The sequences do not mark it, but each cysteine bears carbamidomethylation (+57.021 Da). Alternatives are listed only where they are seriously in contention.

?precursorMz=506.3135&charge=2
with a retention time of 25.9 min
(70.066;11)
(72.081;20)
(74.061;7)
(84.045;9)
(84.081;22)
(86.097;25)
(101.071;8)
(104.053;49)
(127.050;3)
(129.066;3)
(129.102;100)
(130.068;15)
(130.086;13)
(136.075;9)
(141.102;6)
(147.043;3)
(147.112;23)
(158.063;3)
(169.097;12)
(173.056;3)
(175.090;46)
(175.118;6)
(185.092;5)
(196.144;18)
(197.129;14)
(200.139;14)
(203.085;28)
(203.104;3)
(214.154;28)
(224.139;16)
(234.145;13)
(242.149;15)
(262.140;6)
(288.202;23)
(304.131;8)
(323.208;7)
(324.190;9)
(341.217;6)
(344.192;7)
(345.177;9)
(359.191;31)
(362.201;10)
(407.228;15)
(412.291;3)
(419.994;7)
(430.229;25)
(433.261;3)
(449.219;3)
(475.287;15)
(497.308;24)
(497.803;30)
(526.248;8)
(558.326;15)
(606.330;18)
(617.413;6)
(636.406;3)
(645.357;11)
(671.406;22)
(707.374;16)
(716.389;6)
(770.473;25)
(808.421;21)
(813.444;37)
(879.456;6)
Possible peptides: {"QLVLKAPDK": "99%"}
Mods: none; Formula: C46H82N12O13; From protein: Alpha-1-antichymotrypsin (SERPINA3, P01011); Residues: 63-71; Taxon: Homo sapiens
Annotated peaks: y1 at 147.112, y2 at 262.140, y3 at 359.191, y4 at 430.229, y5 at 558.326, y6 at 671.406, y7 at 770.473, b2 at 242.149, b3 at 341.217, b8^2 at 433.261, y1-H2O at 129.102, y1-NH3 at 130.086, b2-H2O at 224.139, b3-H2O at 323.208, b3-NH3 at 324.190, b6-NH3 at 636.406, a1 at 101.071, a2 at 214.154, precursor-H2O^2 at 497.308, precursor-NH3^2 at 497.803, internal-VLKA at 412.291, Imm-P at 70.066, Imm-V at 72.081, Imm-Q-NH3 at 84.045, Imm-K-NH3 at 84.081, Imm-L/I at 86.097
Apparently also in the isolation window: MATTMIQSK [z=2] - b2 at 203.085, y2 at 234.145, b3 at 304.131, y3 at 362.201, y4 at 475.287, y5 at 606.330, y6 at 707.374, y7 at 808.421, y8 at 879.456

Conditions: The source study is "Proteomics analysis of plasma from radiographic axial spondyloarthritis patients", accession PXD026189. This sample is of Homo sapiens origin. Recorded for this sample: material: depleted plasma; time: baseline; treatment: none (pre-treatment); clinical group: axial spondyloarthritis, responder. Peptides were produced with trypsin as the protease. Source instrument: Q Exactive HF.